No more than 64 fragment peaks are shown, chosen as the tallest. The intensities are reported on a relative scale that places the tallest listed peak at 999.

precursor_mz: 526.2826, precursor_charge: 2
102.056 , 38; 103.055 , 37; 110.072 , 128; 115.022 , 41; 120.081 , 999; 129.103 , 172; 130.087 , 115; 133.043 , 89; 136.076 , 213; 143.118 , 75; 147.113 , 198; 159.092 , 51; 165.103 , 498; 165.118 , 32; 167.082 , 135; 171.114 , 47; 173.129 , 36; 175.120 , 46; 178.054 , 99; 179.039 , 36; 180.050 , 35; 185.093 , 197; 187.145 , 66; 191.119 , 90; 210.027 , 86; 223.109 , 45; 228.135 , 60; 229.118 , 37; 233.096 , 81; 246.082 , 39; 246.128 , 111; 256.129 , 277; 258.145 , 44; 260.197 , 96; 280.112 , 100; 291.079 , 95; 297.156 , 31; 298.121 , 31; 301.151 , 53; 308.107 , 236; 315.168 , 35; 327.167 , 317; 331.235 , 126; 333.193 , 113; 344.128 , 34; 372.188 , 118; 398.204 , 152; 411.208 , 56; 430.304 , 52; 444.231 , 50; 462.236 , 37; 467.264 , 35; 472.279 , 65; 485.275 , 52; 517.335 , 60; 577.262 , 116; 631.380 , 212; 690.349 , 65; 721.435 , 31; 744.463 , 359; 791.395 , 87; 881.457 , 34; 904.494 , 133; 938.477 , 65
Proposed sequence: FC(+57.02)INSVALK
P(correct): 99%
Bonds covered: 8 of 8 | Organism: Homo sapiens | Observed mass: 1050.551 Da | Stretches of unproven order: none
Fragment matches: 147.113 is y1; 260.197 is y2; 331.235 is y3; 430.304 is y4; 517.335 is y5; 631.380 is y6; 744.463 is y7; 904.494 is y8; 308.107 is b2; 129.103 is y1-H2O; 130.087 is y1-NH3; 280.112 is a2; 258.145 is internal-SVA; 297.156 is internal-INS-H2O; 301.151 is internal-NSV; 315.168 is internal-INS; 372.188 is internal-NSVA; 120.081 is Imm-F; 133.043 is Imm-C(cam)

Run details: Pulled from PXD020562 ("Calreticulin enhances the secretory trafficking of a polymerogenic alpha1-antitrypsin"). In terms of species, the sample is from Homo sapiens. Proteins were cut into peptides with trypsin. Fragmentation used: HCD.